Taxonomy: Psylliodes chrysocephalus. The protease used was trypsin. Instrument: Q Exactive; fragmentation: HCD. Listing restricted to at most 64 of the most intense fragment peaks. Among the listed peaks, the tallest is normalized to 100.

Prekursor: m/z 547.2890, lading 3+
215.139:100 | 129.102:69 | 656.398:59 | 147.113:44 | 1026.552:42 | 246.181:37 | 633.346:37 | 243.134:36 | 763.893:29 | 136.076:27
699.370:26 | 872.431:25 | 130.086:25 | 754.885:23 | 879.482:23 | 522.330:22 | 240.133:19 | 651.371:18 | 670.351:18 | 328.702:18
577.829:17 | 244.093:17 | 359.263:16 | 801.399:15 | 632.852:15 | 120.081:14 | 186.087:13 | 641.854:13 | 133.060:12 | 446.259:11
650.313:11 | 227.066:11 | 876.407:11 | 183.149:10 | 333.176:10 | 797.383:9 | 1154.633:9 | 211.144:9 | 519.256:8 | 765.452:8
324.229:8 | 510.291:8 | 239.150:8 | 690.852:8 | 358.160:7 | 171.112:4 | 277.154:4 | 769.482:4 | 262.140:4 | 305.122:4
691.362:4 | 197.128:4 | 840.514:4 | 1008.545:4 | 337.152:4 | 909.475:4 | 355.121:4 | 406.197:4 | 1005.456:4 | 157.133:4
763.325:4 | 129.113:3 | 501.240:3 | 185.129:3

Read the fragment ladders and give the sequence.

Precursor m/z 547.2890 at 3+ works out to 1638.845 Da neutral mass.

From the C-terminus, the y series, with water plus one proton (19.018) as its origin:
y1 147.113: +128.095 = K
y2 246.181: +99.068 = V
y3 359.263: +113.082 = L/I
y4 522.330: +163.067 = Y
y5 651.371: +129.041 = E
y7 879.482: +228.111 = perhaps D + L/I, or E + V, or M + P (order unknown)
y8 1026.552: +147.070 = F
y9 1154.633: +128.081 = K
What remains between the final y ion and the whole peptide (MH+)? 485.22 = a stretch of undetermined residues

b ions in order from the N-terminus, measured from a proton (1.007):
b2 243.134: +242.127 = perhaps E + L/I, or K + N (order unknown)
b3 358.160: +115.026 = D
b ion 876.407: +518.247 = a stretch of undetermined residues

Across the two ladders, b 358.160 to the complement of y 1154.633: 128.07 = Q
Across the two ladders, b 876.407 to the complement of y 879.482: 115.03 = D
Across the two ladders, b 876.407 to the complement of y 651.371: 113.08 = L/I

Together the steps give [242.127 Da]DQKFDLEYLVK, with each open stretch written as its mass. Mass does not tell L from I, so L stands for either.

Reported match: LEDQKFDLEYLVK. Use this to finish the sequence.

242.127: LE, 242.127 by calculation
The whole peptide comes to 1638.850 Da, against 1638.845 measured.

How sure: confident, 99%
Fragment matches: [(215.139, "a2"), (129.102, "y1-H2O"), (147.113, "y1"), (1026.552, "y8"), (246.181, "y2"), (633.346, "y10-NH3(2+)"), (243.134, "b2"), (763.893, "y12(2+)"), (136.076, "imm(Y)"), (699.370, "y11(2+)"), (130.086, "y1-NH3"), (754.885, "y12-H2O(2+)"), (879.482, "y7"), (522.330, "y4"), (651.371, "y5"), (577.829, "y9(2+)"), (244.093, "DQ internal"), (359.263, "y3"), (632.852, "y10-H2O(2+)"), (120.081, "imm(F)"), (641.854, "y10(2+)"), (876.407, "b7"), (1154.633, "y9"), (519.256, "DQKF internal"), (690.852, "y11-NH3(2+)"), (358.160, "b3"), (277.154, "YL internal"), (1008.545, "y8-H2O"), (406.197, "LEY internal")]